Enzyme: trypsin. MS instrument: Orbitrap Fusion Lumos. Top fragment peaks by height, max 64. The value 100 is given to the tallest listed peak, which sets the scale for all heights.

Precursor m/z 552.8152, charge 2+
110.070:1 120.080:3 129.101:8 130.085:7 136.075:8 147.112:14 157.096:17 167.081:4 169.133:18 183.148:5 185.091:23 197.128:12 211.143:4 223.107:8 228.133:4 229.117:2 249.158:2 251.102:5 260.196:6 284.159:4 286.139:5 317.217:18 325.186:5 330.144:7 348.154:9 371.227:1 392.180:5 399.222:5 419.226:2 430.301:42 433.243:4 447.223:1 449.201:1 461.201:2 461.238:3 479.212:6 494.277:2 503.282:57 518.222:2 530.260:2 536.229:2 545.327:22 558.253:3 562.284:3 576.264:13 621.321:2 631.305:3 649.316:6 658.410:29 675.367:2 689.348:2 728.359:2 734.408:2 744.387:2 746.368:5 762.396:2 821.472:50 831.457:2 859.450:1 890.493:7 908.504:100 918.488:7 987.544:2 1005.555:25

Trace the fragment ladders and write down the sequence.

The precursor appears at m/z 552.8152 with charge 2+; its neutral mass is 1103.616 Da.

y series | from C-terminus | start H2O + H+ (19.018):
y1 147.112: +128.094 = K
y2 260.196: +113.084 = L/I
y3 317.217: +57.021 = G
y4 430.301: +113.084 = L/I
y5 545.327: +115.026 = D
y6 658.410: +113.083 = L/I
y7 821.472: +163.062 = Y
y8 908.504: +87.032 = S
y9 1005.555: +97.051 = P
From the last y ion up to MH+: 99.07 = V

b-ion series, N-terminus onward, starting at 1.007 (a proton):
b2 197.128: +196.121 = maybe P + V; order not shown
b3 284.159: +87.031 = S
b4 447.223: +163.064 = Y

VPSYIDLGLK is the matched peptide, and its calculated mass is 1103.623 Da. The mass differences alone cannot distinguish L from I.

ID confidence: 99%
Interpreted peaks:
- 908.504: y8
- 503.282: y9++
- 821.472: y7
- 430.301: y4
- 658.410: y6
- 1005.555: y9
- 185.091: internal PS
- 545.327: y5
- 317.217: y3
- 169.133: a2
- 157.096: internal PS-CO
- 147.112: y1
- 576.264: internal PSYID
- 197.128: b2
- 348.154: internal PSY
- 223.107: internal SY-CO
- 129.101: y1-H2O
- 136.075: Y immonium
- 330.144: internal PSY-H2O
- 890.493: y8-H2O
- 130.085: y1-NH3
- 260.196: y2
- 479.212: internal SYID
- 251.102: internal SY
- 399.222: internal IDLG
- 286.139: internal DLG
- 392.180: internal YID
- 167.081: internal PS-H2O
- 284.159: b3
- 461.238: internal PSYI
- 987.544: y9-H2O
- 229.117: internal ID
- 494.277: y9-H2O++
- 419.226: a4
- 689.348: internal PSYIDL
- 447.223: b4